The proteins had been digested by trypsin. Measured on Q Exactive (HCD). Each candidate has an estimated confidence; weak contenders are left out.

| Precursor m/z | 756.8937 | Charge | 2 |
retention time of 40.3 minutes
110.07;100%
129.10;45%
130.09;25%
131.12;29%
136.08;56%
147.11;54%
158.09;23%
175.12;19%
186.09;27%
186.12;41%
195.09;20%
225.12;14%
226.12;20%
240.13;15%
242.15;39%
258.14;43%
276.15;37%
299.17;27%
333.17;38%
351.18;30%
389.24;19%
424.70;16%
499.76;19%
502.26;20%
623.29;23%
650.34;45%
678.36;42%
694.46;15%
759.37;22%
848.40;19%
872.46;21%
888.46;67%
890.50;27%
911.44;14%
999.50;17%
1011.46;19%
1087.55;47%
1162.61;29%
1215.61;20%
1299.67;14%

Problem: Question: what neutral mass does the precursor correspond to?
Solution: 1511.773 Da. Working: subtract the proton mass 1.00728 from the m/z, then multiply by 2.

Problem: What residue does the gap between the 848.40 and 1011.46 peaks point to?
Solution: With a residue mass of 163.06, tyrosine (Y) matches the gap of 163.06.

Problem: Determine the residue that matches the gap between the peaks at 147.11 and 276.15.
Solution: The two peaks differ by 129.04; this matches glutamate (E), residue mass 129.04.

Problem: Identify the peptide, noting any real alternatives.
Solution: NVHGTNPQYLIEK - 99%

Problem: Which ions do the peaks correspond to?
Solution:
imm H	110.07
y1-18	129.10
y1-17	130.09
imm Y	136.08
y1	147.11
a2	186.12
HG internal	195.09
PQ internal	226.12
y2-18	258.14
y2	276.15
b3-18	333.17
b3	351.18
y3	389.24
b8^2	424.70
PQYL internal	502.26
b6	623.29
y11^2	650.34
b8	848.40
y7	890.50
b9	1011.46
y10	1162.61
y11	1299.67

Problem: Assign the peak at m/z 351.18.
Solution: The signal at m/z 351.18 corresponds to b3, namely the first 3 residues (NVH), charge 1+.